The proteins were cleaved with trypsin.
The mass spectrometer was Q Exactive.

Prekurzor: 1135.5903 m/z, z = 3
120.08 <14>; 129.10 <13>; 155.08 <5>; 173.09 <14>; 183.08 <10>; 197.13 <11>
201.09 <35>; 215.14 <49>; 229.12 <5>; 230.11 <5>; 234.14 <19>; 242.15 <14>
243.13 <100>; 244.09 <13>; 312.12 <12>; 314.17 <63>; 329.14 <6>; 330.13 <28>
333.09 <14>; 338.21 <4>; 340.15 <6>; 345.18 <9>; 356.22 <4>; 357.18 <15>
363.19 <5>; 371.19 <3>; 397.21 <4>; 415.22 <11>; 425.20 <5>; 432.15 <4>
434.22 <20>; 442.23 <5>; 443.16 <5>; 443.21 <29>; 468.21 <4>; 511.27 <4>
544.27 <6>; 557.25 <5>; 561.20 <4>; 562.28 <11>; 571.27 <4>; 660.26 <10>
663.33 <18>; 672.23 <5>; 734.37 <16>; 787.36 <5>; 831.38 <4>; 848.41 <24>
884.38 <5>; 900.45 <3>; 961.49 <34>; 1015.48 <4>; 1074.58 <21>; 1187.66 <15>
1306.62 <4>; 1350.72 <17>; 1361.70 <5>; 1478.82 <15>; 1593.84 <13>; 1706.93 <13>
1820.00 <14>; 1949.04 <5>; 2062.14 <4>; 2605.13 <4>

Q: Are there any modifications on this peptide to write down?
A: No, none to report.

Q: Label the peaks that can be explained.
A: y1-H2O = 129.10, y3-H2O 2+ = 173.09, internal EA-H2O = 183.08, internal EA = 201.09, a2 = 215.14, internal DI = 229.12, internal TQ = 230.11, y2 = 234.14, internal LQ = 242.15, b2 = 243.13, internal QD = 244.09, internal EAE-H2O = 312.12, b3 = 314.17, internal NDV = 329.14, internal EAE = 330.13, internal CND = 333.09, internal LEL-H2O = 338.21, y3-H2O = 345.18, internal LEL = 356.22, internal LQD = 357.18, y3 = 363.19, internal ELQ = 371.19, a4 = 415.22, b4-H2O = 425.20, internal CNDV = 432.15, y4 = 434.22, internal AELQ = 442.23, b4 = 443.21, y5-H2O = 544.27, y5 = 562.28, y6 = 663.33, y7 = 734.37, y8-NH3 = 831.38, y8 = 848.41, y9 = 961.49, b9 = 1015.48, y10 = 1074.58, y11 = 1187.66, y12 = 1350.72, y13 = 1478.82, y14 = 1593.84, y15 = 1706.93, y16 = 1820.00, y17 = 1949.04, y18 = 2062.14

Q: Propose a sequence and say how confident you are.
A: IEAELQDICNDVLELLDKYLILNATQAESK
Match confidence: 0.99

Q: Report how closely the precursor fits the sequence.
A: Calculated m/z: 1135.5884; error: +1.7 ppm.

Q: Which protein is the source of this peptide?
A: 14-3-3 protein beta/alpha (Ywhab, Q9CQV8), residues 88 to 117.